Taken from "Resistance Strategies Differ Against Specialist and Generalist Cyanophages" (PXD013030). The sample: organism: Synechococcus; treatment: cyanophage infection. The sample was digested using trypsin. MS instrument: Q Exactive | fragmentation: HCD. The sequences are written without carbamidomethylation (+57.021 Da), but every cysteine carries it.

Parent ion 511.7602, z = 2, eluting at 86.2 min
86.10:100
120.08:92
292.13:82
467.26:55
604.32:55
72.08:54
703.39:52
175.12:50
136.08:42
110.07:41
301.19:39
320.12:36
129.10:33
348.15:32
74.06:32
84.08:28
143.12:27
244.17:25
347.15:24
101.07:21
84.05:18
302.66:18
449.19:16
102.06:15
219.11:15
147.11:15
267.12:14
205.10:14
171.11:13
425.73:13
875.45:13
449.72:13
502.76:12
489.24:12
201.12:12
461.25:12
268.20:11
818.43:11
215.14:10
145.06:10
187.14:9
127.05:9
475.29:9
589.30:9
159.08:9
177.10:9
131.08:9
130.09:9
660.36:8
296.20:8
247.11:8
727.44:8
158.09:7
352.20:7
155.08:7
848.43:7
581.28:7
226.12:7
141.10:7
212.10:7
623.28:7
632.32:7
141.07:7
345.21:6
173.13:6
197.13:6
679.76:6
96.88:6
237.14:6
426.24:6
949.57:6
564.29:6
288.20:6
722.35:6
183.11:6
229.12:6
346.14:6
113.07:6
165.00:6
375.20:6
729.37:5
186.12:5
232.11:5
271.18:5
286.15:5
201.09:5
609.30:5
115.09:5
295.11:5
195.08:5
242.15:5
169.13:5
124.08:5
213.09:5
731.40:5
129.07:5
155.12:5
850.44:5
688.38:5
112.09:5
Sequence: FGSADITSPK
ID confidence: medium
Not ruled out: none
Precursor neutral mass: 1021.506 Da
Fragment matches: 147.11: y1+, 244.17: y2+, 660.36: y6+, 731.40: y7+, 818.43: y8+, 875.45: y9+, 205.10: b2+, 292.13: b3+, 129.10: y1-H2O+, 130.09: y1-NH3+, 177.10: a2+, 502.76: precursor-H2O++, 74.06: imm. T, 84.08: imm. K-NH3, 86.10: imm. L/I, 120.08: imm. F